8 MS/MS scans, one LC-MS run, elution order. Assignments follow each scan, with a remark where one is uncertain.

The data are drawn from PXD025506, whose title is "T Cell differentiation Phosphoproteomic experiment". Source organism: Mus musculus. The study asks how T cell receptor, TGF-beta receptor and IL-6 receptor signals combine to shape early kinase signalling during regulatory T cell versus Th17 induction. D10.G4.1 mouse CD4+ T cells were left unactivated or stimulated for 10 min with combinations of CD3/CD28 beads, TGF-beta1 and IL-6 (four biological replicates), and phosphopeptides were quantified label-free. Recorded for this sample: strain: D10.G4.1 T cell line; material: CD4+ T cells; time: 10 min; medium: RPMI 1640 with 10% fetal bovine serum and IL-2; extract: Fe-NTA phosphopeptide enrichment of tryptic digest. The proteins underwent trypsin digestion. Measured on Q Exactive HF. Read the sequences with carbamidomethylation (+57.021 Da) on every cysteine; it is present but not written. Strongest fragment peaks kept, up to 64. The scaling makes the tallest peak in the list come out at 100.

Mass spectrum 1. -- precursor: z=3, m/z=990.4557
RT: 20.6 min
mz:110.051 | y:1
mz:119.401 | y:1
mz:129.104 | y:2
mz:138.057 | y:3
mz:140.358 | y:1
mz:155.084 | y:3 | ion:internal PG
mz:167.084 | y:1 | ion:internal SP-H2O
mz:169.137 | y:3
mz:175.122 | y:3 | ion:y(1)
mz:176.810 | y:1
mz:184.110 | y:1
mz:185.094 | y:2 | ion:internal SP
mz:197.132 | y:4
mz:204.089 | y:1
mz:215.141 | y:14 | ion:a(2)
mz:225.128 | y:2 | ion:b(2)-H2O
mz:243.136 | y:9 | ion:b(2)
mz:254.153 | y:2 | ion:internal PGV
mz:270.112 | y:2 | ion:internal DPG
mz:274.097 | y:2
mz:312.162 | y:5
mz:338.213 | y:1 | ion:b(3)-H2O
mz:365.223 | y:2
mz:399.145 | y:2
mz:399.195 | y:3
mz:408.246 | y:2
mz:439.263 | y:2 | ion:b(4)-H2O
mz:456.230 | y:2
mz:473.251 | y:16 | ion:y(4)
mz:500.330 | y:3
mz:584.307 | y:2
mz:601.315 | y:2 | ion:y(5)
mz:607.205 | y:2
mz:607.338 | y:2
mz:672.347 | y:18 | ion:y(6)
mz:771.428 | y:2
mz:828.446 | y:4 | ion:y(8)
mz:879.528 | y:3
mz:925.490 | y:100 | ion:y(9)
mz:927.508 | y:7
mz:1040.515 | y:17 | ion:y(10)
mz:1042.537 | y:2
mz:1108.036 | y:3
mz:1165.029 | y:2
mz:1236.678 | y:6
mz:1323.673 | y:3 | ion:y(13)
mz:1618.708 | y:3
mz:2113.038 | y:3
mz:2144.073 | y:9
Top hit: ELLTSDS(+79.97)PPHNDIM(+15.99)SPVDPGVAQPNSR, 65%; ELLTS(+79.97)DSPPHNDIM(+15.99)SPVDPGVAQPNSR, 15%; ELLT(+79.97)SDSPPHNDIM(+15.99)SPVDPGVAQPNSR, 5%; ELLTSDSPPHNDIM(+15.99)S(+79.97)PVDPGVAQPNSR, 5%

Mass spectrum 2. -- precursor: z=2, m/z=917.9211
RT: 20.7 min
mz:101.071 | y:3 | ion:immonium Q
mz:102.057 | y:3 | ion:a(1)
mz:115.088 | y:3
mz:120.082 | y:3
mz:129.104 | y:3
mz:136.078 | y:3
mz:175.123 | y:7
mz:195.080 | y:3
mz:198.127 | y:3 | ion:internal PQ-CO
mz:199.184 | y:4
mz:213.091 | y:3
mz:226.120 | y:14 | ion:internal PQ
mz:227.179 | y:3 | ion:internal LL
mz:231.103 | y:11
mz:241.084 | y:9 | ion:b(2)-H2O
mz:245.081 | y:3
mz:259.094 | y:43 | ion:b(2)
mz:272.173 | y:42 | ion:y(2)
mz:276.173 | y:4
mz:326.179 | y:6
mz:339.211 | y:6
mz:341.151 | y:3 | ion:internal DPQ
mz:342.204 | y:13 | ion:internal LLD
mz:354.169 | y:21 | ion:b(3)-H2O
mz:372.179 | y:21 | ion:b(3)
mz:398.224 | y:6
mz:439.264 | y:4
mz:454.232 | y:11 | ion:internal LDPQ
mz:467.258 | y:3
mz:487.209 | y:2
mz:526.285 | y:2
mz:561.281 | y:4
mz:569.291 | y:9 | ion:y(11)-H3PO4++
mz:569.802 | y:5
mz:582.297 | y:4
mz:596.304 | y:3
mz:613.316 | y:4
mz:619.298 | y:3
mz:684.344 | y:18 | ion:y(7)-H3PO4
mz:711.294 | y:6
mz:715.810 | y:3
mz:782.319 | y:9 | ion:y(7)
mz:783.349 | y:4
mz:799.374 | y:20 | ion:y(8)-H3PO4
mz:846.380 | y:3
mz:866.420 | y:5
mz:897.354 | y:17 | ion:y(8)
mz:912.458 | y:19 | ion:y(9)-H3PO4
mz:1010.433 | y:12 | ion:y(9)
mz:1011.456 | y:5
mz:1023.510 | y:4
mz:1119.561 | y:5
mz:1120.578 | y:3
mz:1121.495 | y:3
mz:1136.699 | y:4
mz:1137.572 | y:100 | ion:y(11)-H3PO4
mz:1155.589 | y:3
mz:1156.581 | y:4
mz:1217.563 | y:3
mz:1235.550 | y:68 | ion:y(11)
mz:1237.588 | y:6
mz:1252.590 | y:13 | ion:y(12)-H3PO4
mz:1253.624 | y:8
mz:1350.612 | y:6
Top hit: EELLDPQLDASQGS(+79.97)PR, 99%

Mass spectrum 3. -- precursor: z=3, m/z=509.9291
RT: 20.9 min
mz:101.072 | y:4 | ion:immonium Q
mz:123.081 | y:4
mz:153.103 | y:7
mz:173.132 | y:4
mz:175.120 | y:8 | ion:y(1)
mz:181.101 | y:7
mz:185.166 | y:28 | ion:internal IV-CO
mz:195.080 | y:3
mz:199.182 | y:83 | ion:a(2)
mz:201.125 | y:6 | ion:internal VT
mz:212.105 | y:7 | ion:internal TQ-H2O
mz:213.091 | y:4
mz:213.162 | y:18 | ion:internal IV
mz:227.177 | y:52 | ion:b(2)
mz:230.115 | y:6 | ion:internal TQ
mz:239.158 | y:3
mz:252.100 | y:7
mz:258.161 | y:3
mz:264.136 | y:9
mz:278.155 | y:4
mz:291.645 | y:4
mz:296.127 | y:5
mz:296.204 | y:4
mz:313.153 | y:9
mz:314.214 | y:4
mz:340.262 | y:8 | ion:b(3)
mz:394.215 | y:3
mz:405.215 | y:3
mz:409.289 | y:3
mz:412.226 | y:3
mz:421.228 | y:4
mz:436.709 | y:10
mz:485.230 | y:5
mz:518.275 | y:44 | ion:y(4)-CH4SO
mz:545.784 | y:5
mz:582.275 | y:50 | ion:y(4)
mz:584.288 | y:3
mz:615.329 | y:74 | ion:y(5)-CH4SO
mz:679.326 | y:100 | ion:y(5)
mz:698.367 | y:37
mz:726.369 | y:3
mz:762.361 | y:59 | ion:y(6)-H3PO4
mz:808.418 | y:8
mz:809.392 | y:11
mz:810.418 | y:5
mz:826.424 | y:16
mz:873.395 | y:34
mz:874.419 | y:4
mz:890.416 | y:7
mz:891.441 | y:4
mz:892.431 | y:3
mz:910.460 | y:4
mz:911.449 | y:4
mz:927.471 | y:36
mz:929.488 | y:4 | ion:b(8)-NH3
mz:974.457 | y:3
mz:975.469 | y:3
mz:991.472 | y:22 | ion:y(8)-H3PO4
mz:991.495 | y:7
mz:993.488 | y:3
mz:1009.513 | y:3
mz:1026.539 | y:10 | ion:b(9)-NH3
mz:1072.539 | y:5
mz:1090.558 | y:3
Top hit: ILIVTQT(+79.97)PPYM(+15.99)R, 95%

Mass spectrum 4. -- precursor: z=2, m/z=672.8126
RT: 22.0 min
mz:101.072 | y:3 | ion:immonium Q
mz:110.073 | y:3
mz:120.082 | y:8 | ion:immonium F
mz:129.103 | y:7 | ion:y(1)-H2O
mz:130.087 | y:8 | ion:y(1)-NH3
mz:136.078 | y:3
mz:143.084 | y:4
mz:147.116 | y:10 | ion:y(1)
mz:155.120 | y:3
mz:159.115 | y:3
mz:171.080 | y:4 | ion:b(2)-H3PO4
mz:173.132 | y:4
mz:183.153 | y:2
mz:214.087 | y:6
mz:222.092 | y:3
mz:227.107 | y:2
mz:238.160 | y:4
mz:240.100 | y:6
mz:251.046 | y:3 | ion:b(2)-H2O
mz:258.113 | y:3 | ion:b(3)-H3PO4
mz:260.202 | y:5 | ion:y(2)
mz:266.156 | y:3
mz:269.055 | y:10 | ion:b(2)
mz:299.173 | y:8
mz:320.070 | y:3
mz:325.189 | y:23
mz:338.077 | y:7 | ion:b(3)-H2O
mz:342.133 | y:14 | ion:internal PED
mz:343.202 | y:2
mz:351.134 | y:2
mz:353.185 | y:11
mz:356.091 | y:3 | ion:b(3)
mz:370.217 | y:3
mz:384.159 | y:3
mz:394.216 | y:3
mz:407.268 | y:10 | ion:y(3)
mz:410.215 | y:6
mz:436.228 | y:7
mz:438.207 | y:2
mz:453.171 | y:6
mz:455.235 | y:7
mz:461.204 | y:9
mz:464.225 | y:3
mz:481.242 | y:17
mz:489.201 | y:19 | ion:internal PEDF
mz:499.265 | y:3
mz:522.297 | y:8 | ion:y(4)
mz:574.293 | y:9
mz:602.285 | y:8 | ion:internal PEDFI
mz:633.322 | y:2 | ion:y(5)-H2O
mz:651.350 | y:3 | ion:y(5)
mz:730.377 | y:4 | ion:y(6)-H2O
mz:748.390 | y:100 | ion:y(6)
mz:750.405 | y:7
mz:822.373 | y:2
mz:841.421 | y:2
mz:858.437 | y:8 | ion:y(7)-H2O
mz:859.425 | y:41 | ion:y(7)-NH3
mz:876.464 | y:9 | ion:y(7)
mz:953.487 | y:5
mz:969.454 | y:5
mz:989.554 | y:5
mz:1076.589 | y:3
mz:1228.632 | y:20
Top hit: S(+79.97)TSLQPEDFIK, 60%; ST(+79.97)SLQPEDFIK, 40%

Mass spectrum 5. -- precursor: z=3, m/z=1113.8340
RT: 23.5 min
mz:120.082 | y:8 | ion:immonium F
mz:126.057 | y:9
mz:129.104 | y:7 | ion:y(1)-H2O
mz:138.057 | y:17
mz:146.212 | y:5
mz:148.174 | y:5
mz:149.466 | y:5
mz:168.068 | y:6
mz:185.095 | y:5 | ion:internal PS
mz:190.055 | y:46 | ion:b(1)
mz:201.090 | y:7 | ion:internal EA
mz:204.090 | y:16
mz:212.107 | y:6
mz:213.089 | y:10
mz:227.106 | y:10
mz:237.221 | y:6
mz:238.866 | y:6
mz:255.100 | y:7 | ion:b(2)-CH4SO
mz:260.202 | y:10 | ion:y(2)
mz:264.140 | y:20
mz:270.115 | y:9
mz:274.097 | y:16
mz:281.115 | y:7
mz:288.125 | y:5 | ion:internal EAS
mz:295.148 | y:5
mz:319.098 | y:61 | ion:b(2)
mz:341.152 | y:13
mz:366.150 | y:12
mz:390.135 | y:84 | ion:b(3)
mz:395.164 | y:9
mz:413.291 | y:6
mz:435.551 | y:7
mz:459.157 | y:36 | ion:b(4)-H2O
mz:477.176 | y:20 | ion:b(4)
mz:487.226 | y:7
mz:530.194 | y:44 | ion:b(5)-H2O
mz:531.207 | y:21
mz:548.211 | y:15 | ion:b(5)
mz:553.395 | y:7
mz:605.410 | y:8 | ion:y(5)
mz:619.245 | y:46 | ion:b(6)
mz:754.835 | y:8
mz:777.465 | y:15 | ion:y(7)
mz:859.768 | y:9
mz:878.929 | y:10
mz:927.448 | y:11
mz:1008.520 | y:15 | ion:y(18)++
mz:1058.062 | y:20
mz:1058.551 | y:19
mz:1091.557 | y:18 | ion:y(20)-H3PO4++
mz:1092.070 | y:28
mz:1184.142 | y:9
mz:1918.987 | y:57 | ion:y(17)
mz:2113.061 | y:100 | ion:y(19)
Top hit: (+42.01)-M(+15.99)EASAAEQPSS(+79.97)PPPPLGDHCIHDGDFVVLK, 90%

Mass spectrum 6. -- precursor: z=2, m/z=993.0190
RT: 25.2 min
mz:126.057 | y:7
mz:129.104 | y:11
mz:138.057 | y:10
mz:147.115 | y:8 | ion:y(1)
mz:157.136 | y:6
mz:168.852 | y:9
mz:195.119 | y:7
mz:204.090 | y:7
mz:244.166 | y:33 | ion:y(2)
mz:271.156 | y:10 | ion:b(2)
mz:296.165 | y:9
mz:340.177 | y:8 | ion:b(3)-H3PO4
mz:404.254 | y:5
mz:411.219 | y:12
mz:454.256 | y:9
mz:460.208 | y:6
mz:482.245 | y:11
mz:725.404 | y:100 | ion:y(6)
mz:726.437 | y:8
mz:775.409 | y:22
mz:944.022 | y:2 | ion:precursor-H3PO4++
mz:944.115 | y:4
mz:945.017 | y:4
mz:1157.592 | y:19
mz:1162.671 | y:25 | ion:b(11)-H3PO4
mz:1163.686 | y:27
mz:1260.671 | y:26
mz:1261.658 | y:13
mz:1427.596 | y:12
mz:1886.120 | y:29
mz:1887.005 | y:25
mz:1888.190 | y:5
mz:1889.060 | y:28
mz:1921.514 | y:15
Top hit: RNS(+79.97)APESILLVPPTWPK, 70%; RNSAPES(+79.97)ILLVPPTWPK, 20%

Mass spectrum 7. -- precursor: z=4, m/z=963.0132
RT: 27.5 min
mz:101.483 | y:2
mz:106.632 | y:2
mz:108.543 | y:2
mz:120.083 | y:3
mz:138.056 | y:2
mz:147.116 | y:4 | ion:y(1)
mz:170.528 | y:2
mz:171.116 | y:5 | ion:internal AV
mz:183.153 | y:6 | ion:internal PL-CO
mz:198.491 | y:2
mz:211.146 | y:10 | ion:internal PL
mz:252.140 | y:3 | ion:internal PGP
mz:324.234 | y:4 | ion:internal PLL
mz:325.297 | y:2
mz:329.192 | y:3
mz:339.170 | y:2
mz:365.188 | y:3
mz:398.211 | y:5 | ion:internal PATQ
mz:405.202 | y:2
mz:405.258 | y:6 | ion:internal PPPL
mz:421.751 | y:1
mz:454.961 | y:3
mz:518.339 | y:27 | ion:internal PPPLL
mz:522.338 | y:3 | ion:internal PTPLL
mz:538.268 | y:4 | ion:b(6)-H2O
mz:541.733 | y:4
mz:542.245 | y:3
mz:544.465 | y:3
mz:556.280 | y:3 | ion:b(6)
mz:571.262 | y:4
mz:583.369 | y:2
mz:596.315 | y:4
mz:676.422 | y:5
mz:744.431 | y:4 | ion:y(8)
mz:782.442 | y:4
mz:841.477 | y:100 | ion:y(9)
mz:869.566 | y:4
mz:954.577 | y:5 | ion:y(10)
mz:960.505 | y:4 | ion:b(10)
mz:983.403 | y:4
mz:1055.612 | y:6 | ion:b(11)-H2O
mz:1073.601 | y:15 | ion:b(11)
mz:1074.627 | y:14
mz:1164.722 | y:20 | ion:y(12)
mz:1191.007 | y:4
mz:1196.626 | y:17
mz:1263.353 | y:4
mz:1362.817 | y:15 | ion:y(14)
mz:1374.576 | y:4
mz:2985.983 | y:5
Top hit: ASPATQPPPLLPPST(+79.97)PGPDATVVGSAPTPLLPPSATAAVK, 30%; ASPATQPPPLLPPS(+79.97)TPGPDATVVGSAPTPLLPPSATAAVK, 15%; ASPATQPPPLLPPSTPGPDATVVGS(+79.97)APTPLLPPSATAAVK, 10%; ASPATQPPPLLPPSTPGPDAT(+79.97)VVGSAPTPLLPPSATAAVK, 5%

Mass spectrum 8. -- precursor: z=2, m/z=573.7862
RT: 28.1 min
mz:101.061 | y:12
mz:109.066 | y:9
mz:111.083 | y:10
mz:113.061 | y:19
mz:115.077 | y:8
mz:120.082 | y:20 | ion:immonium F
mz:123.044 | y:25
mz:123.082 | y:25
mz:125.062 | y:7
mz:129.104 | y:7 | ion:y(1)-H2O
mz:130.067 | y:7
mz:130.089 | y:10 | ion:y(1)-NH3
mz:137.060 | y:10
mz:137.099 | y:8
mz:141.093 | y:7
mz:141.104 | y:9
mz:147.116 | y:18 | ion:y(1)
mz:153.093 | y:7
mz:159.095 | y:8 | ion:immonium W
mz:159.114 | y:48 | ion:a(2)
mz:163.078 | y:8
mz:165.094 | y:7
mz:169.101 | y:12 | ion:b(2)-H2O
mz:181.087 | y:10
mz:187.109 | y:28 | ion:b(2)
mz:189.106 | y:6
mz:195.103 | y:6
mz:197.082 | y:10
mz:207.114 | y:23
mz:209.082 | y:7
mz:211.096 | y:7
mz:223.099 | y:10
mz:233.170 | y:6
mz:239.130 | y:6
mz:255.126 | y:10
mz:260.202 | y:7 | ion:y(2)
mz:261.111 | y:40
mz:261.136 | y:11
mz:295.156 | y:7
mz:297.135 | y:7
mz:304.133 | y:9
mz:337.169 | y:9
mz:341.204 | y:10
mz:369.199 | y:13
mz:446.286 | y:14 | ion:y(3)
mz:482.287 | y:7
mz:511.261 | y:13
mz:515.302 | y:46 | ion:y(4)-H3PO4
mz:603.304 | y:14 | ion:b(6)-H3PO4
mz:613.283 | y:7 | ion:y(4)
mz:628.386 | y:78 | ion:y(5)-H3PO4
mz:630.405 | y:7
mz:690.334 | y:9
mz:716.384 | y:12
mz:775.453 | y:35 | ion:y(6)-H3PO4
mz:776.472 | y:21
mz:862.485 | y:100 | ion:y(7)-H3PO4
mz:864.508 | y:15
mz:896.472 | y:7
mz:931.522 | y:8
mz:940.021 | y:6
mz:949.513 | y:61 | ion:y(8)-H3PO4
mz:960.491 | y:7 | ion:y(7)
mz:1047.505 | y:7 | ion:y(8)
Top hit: VSSFLS(+79.97)WIK, 99%